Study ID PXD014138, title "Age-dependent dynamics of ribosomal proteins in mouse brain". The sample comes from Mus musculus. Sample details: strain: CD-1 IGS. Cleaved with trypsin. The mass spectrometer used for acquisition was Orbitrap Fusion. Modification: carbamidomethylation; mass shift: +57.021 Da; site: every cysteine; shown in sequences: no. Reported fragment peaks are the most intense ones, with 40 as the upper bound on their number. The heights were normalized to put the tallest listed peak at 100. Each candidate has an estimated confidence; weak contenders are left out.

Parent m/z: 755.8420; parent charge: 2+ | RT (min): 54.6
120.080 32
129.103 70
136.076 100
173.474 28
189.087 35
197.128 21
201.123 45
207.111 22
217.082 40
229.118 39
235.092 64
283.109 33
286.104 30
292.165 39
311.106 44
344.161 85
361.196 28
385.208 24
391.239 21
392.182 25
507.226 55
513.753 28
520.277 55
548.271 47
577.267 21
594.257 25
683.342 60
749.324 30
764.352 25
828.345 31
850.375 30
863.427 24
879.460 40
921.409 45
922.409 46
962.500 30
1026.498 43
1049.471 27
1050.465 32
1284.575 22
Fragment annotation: Y immonium = 136.076 | y(2)-H2O = 217.082 | y(2) = 235.092 | b(2) = 292.165 | b(3) = 391.239 | VEY internal = 392.182 | YPVM(+15.99) internal = 507.226 | b(8)²⁺ = 513.753 | b(4) = 520.277 | PVM(+15.99)YS internal = 594.257 | b(5) = 683.342 | y(7)-CH4SO = 764.352 | y(7) = 828.345 | b(7) = 879.460 | b(8)-CH4SO = 962.500 | b(8) = 1026.498
Sequence: YKVEYPVM(+15.99)YSTD
Estimated confidence: confident, 99%
Modifications: oxidation on M8
Theoretical neutral mass: 1509.6697 Da
Backbone bonds with an ion: 7 of 11
Source protein: Glutathione S-transferase 3, mitochondrial (Mgst3, Q9CPU4)
Residues: 36-47
Precursor neutral mass: 1509.669 Da
Order not fixed by the main ion series: Y1-K2, P6-V7, Y9-S10, T11-D12